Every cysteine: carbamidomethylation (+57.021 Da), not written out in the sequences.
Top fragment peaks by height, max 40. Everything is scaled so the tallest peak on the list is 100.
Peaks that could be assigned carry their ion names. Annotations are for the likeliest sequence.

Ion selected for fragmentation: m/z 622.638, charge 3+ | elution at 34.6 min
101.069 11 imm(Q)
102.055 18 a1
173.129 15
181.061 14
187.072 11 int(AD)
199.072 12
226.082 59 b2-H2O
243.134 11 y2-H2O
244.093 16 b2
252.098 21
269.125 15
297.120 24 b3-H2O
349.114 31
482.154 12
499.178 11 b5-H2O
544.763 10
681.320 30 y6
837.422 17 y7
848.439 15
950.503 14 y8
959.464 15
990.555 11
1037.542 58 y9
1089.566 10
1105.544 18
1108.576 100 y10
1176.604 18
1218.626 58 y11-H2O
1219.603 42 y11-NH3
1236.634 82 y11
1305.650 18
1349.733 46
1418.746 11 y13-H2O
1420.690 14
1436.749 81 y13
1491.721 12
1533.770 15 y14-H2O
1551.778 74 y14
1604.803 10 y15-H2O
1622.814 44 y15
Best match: ENADSLQASLRPHADEL [99%]
Modifications: none | Molecular formula: C77H124N24O30 | Calculated mass: 1864.8915 Da | Intensity explained: 72% | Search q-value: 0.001 | Protein: Apolipoprotein A-IV (APOA4, P06727) | Taxon: Homo sapiens | Measured neutral mass: 1864.892 Da

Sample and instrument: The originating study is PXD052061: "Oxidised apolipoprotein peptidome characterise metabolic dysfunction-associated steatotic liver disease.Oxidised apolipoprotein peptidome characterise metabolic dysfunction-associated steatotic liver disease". The biological source of the sample is Homo sapiens. Sample details: material: serum. The peptides under study were measured in the absence of a protease digestion step. Measured on Q Exactive.